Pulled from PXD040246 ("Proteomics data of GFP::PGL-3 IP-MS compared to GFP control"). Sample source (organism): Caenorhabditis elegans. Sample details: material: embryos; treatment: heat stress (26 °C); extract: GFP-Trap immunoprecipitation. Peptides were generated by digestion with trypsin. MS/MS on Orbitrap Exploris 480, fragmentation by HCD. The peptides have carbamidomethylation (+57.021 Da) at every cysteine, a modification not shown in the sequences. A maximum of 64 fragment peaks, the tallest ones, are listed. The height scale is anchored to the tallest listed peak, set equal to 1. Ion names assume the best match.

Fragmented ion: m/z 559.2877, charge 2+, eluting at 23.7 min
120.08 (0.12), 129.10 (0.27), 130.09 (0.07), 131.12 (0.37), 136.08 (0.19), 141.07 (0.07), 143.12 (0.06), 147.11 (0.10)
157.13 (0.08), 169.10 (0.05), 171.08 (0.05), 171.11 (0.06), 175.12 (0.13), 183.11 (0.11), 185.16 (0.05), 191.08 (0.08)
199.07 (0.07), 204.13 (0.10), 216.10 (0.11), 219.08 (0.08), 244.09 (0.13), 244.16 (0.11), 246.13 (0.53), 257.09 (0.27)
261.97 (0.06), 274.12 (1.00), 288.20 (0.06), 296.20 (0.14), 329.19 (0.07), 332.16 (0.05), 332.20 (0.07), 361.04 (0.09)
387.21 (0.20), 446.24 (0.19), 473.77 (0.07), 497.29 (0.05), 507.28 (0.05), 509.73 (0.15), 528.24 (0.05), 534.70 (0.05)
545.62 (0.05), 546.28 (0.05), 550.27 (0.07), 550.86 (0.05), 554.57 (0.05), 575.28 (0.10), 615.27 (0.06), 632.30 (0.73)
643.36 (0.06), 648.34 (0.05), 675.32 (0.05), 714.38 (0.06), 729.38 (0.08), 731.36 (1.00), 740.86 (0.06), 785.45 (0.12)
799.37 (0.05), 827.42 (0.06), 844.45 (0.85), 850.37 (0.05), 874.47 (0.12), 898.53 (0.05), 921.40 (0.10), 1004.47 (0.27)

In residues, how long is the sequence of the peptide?
Peptide length = 11 residues.

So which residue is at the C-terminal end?
Lysine [K].

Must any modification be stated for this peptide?
Nope.

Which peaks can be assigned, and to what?
  147.11 y1 +K
  204.13 y2 +G
  332.20 y4 +GA
  446.24 y5 +N
  575.28 y6 +E
  632.30 y7 +G
  731.36 y8 +V
  844.45 y9 +I
  1004.47 y10 +C
  274.12 b2 +IC
  387.21 b3 +I
  129.10 y1-H2O
  130.09 y1-NH3
  615.27 y7-NH3
  827.42 y9-NH3
  246.13 a2
  216.10 EN-CO internal
  244.09 EN internal

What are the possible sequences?
ICIVGENGAGK - 0.99

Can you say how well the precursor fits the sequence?
The error is +1.0 ppm, given a calculated m/z of 559.2871.

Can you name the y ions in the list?
y1, y2, y4, y5, y6, y7, y8, y9 and y10.